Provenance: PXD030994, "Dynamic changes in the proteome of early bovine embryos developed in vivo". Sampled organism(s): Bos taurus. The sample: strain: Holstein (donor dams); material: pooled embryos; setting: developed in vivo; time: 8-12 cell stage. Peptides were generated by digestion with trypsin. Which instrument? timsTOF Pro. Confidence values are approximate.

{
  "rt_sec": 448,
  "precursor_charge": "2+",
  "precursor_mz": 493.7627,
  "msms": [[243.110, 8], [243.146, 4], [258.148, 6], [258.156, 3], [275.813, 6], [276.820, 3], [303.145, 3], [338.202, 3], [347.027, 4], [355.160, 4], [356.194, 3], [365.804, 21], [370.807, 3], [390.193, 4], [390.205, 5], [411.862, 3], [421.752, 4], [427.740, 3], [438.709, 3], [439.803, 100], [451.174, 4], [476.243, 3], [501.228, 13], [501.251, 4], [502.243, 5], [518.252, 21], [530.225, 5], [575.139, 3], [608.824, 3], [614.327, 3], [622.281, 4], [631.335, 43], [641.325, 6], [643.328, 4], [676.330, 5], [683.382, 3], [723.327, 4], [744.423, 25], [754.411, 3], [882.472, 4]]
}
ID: NQILQNEK
ID confidence: confident
Modified residues: none | Formula: C41H71N13O15 | Calculated mass: 985.5193 Da | Explained intensity: 35% | Backbone bonds with an ion: 4 of 7 | Organism: Bos taurus
Fragment assignments:
ion	m/z
y3	390.193
y4	518.252
y5	631.335
y6	744.423
b2	243.110
b3	356.194
y2-H2O	258.148
y4-NH3	501.228
y7-H2O++	427.740